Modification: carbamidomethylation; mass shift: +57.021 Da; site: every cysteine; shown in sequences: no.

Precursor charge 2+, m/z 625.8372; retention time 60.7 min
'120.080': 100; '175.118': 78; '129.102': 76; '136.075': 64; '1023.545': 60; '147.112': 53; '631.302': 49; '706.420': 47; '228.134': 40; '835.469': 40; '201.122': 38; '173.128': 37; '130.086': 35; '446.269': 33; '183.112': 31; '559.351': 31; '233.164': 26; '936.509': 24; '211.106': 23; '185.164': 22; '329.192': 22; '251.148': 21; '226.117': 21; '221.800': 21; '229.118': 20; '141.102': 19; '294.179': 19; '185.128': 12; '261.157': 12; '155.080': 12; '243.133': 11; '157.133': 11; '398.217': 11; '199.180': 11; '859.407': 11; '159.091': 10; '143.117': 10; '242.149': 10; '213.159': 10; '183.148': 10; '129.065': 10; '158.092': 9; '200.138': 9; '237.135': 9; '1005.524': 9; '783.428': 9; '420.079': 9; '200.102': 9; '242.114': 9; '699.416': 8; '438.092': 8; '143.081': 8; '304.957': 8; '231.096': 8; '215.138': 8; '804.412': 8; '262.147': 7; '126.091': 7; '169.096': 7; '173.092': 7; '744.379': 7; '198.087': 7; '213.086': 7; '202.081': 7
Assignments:
175.12  y1
262.15  y2
446.27  y4
559.35  y5
706.42  y6
835.47  y7
936.51  y8
1023.55  y9
228.13  b2
158.09  y1-NH3
1005.52  y9-H2O
211.11  b2-NH3
859.41  b8-NH3
200.14  a2
120.08  imm F
Ranked matches:
- LNSTEFIALSR (0.99)
Modifications: none | Molecular formula: C55H91N15O18 | Share of listed intensity explained: 38% | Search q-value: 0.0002 | Source protein: Vacuolar protein sorting-associated protein 54 (Vps54, Q5SPW0) | Organism: Mus musculus | Precursor neutral mass: 1249.660 Da | Order not shown by the fragments: L1-N2, A8-L9

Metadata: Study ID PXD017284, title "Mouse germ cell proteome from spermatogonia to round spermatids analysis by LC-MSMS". Derived from Mus musculus. Sample conditions: material: male germ cells; fraction: fraction 3. Proteolysis: trypsin. Run on Q Exactive HF, fragmented with HCD.